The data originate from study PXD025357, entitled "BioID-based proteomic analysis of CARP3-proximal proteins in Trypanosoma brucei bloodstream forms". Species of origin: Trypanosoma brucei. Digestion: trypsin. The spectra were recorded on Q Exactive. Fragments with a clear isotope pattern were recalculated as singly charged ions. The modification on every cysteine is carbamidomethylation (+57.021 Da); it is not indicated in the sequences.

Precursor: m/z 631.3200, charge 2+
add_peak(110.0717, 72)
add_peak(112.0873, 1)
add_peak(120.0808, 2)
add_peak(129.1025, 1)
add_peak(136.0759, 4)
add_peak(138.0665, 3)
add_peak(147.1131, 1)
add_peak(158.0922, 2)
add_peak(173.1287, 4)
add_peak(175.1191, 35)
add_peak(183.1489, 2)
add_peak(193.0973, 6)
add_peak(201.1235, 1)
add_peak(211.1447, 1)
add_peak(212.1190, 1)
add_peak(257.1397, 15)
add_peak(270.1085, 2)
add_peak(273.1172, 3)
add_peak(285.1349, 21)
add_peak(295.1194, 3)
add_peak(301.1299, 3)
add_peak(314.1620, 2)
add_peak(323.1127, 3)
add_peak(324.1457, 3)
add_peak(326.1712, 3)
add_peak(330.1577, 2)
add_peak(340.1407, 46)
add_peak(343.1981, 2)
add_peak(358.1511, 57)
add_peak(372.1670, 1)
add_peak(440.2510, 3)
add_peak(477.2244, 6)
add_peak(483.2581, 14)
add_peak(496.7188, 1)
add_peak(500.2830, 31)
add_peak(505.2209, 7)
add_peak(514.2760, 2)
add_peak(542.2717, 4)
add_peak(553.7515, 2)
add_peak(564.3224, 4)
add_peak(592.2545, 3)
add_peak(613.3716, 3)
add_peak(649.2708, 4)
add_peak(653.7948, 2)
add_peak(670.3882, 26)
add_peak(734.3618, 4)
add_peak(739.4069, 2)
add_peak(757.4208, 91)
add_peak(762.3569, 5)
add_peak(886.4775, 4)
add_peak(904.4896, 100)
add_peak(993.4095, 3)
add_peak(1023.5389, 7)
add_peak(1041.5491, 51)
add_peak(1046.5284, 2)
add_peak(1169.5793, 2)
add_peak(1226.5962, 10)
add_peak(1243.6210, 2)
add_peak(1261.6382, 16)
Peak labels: y1 175.1191; y4 500.2830; y5 613.3716; y6 670.3882; y7 757.4208; y8 904.4896; y9 1041.5491; b3 358.1511; b4 505.2209; b5 592.2545; b6 649.2708; b7 762.3569; y1-NH3 158.0922; y2-NH3 273.1172; y4-NH3 483.2581; y7-H2O 739.4069; y8-H2O 886.4775; y9-H2O 1023.5389; b3-H2O 340.1407; a2 193.0973; a3 330.1577; a4 477.2244; a7 734.3618; precursor 1261.6382; internal IP-CO 183.1489; internal IP 211.1447; internal HF-CO 257.1397; internal HF 285.1349; internal YH 301.1299; internal PLD 326.1712; internal HFS 372.1670; imm(H) 110.0717; imm(R-NH3) 112.0873; imm(F) 120.0808; imm(Y) 136.0759
Possible sequences:
* GYHFSGIPLDR	near certain, 99%
PTMs: none; Monoisotopic mass: 1260.6251 Da; Bond coverage: 7 of 10; Neutral mass: 1260.625 Da; Order not shown by the fragments: G1-Y2, P8-D10